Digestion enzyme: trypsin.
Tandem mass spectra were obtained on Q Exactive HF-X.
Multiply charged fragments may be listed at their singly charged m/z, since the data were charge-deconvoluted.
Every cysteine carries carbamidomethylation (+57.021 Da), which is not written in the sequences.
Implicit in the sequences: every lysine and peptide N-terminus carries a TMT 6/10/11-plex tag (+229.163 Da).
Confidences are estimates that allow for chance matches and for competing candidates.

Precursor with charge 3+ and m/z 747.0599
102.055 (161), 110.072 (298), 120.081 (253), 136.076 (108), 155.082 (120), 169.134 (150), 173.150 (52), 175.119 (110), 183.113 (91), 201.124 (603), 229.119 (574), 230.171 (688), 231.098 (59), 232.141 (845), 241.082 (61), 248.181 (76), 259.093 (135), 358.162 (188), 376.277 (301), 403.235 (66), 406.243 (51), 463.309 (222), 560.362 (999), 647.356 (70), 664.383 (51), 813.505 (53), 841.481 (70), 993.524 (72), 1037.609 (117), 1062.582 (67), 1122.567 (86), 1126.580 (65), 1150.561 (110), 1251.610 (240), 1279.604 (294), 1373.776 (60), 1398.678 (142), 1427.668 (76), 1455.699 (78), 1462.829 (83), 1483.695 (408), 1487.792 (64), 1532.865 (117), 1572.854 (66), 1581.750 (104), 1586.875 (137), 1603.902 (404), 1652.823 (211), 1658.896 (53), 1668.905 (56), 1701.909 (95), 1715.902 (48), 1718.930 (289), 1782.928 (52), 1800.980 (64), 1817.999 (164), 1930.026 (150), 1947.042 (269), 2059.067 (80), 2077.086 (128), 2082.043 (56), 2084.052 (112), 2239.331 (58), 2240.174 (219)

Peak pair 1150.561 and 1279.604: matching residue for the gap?
A difference of 129.043 is observed; it matches glutamate (E), residue mass 129.043.

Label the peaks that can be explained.
y_1+ +K = 376.277, y_2+ +S = 463.309, y_3+ +P = 560.362, y_6+ +GPV = 813.505, b_3+ +MFR = 664.383, b_7+ = 1150.561, b_8+ +E = 1279.604, b_10+ +FG = 1483.695, b_3-NH3+ = 647.356, a_7+ = 1122.567, a_8+ = 1251.610, a_10+ = 1455.699, imm E = 102.055, imm F = 120.081, tag ion = 230.171

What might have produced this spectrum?
MFRPMEEEFGPVPSK
Confidence: very strong
Runners-up: none

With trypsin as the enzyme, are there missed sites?
Missed sites: 0.

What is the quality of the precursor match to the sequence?
With a calculated m/z of 747.0600, the error comes to -0.2 ppm.